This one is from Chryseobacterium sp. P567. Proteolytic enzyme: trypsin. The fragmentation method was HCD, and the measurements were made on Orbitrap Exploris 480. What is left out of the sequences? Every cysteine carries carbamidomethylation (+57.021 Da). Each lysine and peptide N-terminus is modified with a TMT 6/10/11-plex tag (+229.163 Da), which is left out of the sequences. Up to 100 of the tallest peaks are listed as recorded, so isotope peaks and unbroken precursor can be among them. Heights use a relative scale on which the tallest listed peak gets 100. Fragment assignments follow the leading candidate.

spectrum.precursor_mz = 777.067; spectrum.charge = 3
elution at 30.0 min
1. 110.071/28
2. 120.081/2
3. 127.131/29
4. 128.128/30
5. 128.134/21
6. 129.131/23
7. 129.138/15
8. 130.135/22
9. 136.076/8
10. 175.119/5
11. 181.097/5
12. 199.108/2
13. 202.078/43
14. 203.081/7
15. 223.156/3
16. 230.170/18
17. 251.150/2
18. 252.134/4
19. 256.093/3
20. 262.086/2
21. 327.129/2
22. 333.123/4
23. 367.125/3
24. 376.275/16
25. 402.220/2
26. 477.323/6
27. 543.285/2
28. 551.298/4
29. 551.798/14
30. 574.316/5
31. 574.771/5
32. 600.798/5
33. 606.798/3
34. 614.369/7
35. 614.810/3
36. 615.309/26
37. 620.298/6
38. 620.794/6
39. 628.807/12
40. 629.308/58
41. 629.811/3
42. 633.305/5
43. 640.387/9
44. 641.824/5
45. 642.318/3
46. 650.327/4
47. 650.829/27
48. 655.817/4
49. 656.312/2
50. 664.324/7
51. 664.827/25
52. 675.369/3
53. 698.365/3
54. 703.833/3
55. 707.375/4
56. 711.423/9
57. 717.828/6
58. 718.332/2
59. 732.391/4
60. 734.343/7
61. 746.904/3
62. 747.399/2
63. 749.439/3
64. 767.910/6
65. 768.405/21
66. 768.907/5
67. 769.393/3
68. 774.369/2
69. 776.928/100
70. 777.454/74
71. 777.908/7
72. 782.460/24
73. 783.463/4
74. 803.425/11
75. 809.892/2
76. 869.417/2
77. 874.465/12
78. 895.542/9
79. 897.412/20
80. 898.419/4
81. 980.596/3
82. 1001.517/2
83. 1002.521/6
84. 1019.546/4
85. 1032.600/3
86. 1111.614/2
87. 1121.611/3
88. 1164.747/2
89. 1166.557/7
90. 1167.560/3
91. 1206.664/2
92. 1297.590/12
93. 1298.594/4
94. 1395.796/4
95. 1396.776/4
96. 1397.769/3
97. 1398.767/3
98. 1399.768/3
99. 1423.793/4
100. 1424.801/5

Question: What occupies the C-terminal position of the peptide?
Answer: Lysine, written K.

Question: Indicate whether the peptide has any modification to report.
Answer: No reportable modification.

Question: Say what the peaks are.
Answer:
376.275  y1
477.323  y2
640.387  y3
711.423  y4
782.460  y5
895.542  y6
1032.600  y7
633.305  b4
734.343  b5
897.412  b6
1166.557  b9
1297.590  b10
717.828  b11²⁺
774.369  b12²⁺
809.892  b13²⁺
869.417  a6
110.071  imm(H)
136.076  imm(Y)
230.170  whole tag
127.131  reporter ion
128.128  reporter ion
128.134  reporter ion
129.131  reporter ion
129.138  reporter ion
130.135  reporter ion
718.332  b11²⁺ 13C
783.463  y5 13C
898.419  b6 13C
1167.560  b9 13C
1298.594  b10 13C

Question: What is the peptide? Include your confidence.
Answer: {"SSNDTYPTAMHIAAYTK": "high"}

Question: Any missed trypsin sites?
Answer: None present.

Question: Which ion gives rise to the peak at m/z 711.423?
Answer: What appears at m/z 711.423 is y4, namely the last 4 residues (AYTK), charge 1+.

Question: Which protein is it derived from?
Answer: Fumarate hydratase class II (fumC, A0A411DP64, Chryseobacterium indologenes), residues 139 to 155.